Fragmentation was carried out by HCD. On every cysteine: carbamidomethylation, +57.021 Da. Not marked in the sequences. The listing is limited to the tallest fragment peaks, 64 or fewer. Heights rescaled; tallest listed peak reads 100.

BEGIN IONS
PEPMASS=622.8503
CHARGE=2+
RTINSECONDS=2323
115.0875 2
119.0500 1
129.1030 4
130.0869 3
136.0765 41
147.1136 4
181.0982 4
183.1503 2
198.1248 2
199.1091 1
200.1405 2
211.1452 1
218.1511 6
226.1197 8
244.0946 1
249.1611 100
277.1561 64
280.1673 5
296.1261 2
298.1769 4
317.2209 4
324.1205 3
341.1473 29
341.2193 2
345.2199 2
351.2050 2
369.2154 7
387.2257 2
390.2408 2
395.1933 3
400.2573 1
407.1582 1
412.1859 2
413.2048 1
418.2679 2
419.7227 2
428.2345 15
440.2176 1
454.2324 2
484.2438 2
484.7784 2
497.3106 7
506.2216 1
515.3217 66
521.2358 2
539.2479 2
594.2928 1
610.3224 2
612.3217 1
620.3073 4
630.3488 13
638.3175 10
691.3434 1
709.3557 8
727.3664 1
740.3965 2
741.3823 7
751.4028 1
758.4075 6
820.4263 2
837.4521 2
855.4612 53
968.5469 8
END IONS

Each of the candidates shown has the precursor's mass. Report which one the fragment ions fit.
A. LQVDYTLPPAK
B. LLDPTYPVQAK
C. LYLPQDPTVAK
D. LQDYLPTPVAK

Which one? C, LYLPQDPTVAK. Count the b and y ions that match: 3 for A, 2 for B, 13 for C and 4 for D.

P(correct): 0.99
Annotation: a2 249.1611, y5 515.3217, b2 277.1561, y8 855.4612, imm Y 136.0765, PQD internal 341.1473, y8^2 428.2345, y6 630.3488, PQDPTV internal 638.3175, y9 968.5469, PQ internal 226.1197, PTVA internal 369.2154, y5-H2O 497.3106, y7-NH3 741.3823, y2 218.1511, y7 758.4075, PTV-H2O internal 280.1673, y3 317.2209, y1-H2O 129.1030, PTV internal 298.1769, PT-H2O internal 181.0982, y1 147.1136, y1-NH3 130.0869, y8-NH3^2 419.7227, LP-CO internal 183.1503, y8-H2O 837.4521, LPQD internal 454.2324, y9^2 484.7784, PQDPT internal 539.2479, y7-H2O 740.3965, y2-H2O 200.1405, y4 418.2679, b3 390.2408, PQ-CO internal 198.1248, QD internal 244.0946, LP internal 211.1452, DPTV internal 413.2048, PT internal 199.1091, y4-H2O 400.2573